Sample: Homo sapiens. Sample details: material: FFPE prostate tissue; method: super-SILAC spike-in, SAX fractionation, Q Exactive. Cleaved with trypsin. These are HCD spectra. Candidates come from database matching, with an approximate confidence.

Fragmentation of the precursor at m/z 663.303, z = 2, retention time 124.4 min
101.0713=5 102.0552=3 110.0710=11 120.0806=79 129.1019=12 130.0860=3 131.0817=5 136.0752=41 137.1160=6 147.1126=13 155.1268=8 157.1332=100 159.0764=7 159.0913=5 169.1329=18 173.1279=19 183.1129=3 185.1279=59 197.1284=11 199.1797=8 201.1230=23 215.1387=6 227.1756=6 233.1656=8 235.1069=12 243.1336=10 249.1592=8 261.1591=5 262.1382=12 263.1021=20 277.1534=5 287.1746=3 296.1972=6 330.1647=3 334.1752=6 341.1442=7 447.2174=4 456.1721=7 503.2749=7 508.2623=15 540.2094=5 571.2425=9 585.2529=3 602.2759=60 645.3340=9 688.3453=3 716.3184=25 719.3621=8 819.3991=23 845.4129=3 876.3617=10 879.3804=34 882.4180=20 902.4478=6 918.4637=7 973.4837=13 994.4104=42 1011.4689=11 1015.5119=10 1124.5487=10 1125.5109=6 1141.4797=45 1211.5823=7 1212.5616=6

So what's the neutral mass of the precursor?
1324.591 Da; that is (m/z − 1.00728) times 2.

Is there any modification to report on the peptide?
None to report.

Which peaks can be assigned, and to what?
147.1126 y1 | 262.1382 y2 | 602.2759 y5 | 716.3184 y6 | 879.3804 y7 | 994.4104 y8 | 1141.4797 y9 | 571.2425 y9++ | 185.1279 b2 | 447.2174 b4 | 129.1019 y1-H2O | 130.0860 y1-NH3 | 585.2529 y5-NH3 | 157.1332 a2 | 233.1656 LF-CO internal | 235.1069 FD-CO internal | 261.1591 LF internal | 263.1021 FD internal | 341.1442 PNE internal | 456.1721 PNED internal | 540.2094 FDYN internal | 102.0552 imm. E | 120.0806 imm. F | 136.0752 imm. Y

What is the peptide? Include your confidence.
ALFDYNPNEDK, almost certain